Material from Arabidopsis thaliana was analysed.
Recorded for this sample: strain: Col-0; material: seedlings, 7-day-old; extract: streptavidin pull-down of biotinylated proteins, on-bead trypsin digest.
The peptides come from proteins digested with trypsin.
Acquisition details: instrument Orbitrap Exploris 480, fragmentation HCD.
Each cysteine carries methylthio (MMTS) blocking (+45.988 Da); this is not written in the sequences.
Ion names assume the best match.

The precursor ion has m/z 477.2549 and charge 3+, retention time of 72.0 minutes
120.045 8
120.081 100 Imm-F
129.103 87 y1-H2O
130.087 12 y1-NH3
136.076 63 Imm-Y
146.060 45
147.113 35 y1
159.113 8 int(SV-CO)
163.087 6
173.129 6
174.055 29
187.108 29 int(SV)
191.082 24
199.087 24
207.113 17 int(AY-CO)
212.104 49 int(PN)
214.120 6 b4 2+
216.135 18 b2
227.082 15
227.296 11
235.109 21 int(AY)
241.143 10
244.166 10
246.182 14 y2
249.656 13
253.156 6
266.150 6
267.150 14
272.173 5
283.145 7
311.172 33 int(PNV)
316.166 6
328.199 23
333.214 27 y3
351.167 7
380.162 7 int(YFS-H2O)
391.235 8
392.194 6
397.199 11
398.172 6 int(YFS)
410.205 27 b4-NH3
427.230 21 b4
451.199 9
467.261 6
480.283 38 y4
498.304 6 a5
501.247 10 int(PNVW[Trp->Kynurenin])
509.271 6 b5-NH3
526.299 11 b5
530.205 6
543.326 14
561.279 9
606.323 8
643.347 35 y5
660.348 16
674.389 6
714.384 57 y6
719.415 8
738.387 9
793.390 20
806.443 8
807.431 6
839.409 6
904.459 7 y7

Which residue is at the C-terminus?
Lysine (K)

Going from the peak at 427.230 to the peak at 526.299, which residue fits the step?
Difference 99.069, in line with valine (V) (residue mass 99.068).

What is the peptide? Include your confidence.
SKPNVW[Trp->Kynurenin]AYFSVK [90%]

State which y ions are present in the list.
y1, y2, y3, y4, y5, y6 and y7.